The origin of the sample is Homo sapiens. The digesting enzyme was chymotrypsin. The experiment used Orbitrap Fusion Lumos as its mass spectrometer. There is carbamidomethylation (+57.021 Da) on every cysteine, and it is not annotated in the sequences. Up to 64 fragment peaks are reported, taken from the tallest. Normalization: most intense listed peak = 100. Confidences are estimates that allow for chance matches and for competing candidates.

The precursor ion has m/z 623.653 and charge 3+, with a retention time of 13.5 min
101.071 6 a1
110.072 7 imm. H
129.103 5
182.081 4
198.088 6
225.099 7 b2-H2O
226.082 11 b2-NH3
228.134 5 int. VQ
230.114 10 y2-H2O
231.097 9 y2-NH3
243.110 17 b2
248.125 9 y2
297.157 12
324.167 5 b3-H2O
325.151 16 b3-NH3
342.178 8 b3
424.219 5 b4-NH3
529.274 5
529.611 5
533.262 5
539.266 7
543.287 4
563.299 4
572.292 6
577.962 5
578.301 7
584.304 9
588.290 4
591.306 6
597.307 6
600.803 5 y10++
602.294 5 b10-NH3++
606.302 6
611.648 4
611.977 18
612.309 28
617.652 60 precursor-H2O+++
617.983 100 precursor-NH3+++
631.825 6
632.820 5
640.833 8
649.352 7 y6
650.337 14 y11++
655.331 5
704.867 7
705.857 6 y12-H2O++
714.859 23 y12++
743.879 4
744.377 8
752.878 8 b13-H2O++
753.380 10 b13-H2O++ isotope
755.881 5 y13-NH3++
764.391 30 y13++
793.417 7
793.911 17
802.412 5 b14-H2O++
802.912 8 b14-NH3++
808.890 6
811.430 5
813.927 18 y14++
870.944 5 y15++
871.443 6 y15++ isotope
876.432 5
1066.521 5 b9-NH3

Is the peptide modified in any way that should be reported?
No, none to report.

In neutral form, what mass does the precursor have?
1867.937 Da. Working: subtract the proton mass 1.00728 from the m/z, then multiply by 3.

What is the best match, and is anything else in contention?
QNVVEVREEHSSKVQT, 0.99

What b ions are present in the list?
b2 and b3.

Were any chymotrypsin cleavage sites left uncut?
Zero.